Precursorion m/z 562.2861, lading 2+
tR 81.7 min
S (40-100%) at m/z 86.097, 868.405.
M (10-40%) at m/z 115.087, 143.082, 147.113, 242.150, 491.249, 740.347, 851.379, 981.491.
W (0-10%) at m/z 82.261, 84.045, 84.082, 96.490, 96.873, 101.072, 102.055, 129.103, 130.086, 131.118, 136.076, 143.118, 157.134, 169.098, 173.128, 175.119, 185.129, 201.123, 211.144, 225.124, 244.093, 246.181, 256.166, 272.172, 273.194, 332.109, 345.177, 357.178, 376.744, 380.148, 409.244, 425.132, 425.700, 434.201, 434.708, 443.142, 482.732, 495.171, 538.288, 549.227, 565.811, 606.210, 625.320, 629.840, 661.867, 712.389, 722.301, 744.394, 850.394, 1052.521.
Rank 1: AAIQDSEYVK (prob. 0.99)
Precursor error: +1.7 ppm; Backbone bonds with an ion: 9 of 9; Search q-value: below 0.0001; Neutral mass: 1122.558 Da; Stretches of unproven order: none
Fragment annotation:
147.11	y1+
246.18	y2+
409.24	y3+
538.29	y4+
625.32	y5+
740.35	y6+
868.41	y7+
434.71	y7++
981.49	y8+
491.25	y8++
1052.52	y9+
143.08	b2+
256.17	b3+
129.10	y1-H2O+
130.09	y1-NH3+
850.39	y7-H2O+
851.38	y7-NH3+
425.70	y7-H2O++
482.73	y8-NH3++
115.09	a2+
157.13	internal AI-CO
185.13	internal AI
242.15	internal IQ
244.09	internal QD
332.11	internal DSE
357.18	internal IQD
380.15	internal SEY
495.17	internal DSEY
84.05	Imm-E-H2O
84.08	Imm-K-NH3
86.10	Imm-L/I
101.07	Imm-Q
102.06	Imm-E
136.08	Imm-Y

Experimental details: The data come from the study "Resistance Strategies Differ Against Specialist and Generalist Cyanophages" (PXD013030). Experimental condition: organism: Synechococcus; treatment: cyanophage infection. The proteins were cleaved with trypsin. Note that the data were acquired on Q Exactive with HCD fragmentation.